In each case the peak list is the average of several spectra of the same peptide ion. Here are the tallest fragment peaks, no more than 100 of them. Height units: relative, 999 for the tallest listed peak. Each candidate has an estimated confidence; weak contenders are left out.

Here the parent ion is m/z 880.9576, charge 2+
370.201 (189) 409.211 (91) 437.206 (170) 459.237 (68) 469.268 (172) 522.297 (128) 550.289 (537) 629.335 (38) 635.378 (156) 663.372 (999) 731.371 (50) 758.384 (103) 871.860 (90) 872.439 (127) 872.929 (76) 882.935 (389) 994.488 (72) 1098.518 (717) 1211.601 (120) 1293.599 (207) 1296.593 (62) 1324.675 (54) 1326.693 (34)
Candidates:
- LGEHLIPQDEAVFHR	confident, 99%
Modified residues: none
Theoretical neutral mass: 1759.9006 Da
Matched intensity: 74%
Bonds covered: 7 of 14
Residues whose order the peaks leave open: L1-E3, P7-D9, A11-V12, F13-R15
Annotated peaks:
409.211: a(4)
437.206: b(4)
459.237: y(3)
522.297: a(5)
550.289: b(5)
629.335: y(5)
635.378: a(6)
663.372: b(6)
731.371: y(12)(2+)
758.384: y(6)
872.439: parent-NH3(2+)
872.929: parent-NH3(2+) isotope
1098.518: y(9)
1211.601: y(10)
1324.675: y(11)

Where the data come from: Source species: Zea mays. MS/MS fragmentation: CID.